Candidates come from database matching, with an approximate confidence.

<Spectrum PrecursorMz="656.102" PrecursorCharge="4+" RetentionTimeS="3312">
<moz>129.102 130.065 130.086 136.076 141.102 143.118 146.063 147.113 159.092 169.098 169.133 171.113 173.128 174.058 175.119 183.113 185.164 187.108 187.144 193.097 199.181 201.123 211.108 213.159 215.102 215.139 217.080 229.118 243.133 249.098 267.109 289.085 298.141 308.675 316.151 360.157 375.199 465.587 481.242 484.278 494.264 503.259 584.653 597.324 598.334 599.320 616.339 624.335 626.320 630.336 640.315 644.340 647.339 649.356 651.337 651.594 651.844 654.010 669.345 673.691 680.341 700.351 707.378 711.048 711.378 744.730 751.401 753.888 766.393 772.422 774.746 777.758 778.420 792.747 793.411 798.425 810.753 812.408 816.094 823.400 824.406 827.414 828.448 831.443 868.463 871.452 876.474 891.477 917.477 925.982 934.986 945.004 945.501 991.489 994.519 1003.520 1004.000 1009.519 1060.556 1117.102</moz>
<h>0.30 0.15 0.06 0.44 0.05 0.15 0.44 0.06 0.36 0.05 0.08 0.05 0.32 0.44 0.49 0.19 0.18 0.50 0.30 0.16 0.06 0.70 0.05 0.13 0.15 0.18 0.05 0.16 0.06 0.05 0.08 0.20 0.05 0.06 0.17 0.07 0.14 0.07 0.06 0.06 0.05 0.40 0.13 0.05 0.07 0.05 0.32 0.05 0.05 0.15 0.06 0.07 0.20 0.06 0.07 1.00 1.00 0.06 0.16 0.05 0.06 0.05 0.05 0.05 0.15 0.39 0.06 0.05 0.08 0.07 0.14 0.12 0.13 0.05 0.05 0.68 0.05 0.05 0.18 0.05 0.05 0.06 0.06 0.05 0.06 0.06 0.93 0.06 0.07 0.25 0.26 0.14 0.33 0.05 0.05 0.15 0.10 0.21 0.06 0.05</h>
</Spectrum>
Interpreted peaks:
mz,ion
175.119,y1
375.199,y3
503.259,y4
616.339,y5
308.675,y5^2
465.587,y12^3
991.489,y17^2
774.746,y20^3
798.425,y21^3
831.443,y22^3
229.118,b2
484.278,b5
891.477,b16^2
934.986,b17^2
1003.520,b18^2
669.345,b18^3
599.320,y5-17
823.400,y7-17
753.888,y13-17^2
1060.556,y18-18^2
1117.102,y19-18^2
211.108,b2-18
925.982,b17-18^2
994.519,b18-18^2
201.123,a2
651.594,p-18^4
651.844,p-17^4
824.406,y7-17+i
What it could be:
- EVAALRSQ[+0.9840]LEEGREVLSHLQAQ[+0.9840]R: 0.45
- other: 0.55

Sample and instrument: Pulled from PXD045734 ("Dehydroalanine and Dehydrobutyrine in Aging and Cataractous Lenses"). Organism(s): Homo sapiens. Conditions of this sample: material: lens fiber cells; extract: urea-insoluble fraction; lens region: outer nucleus. Digestion of the proteins employed trypsin. Tandem mass spectra were obtained on Q Exactive by means of HCD fragmentation.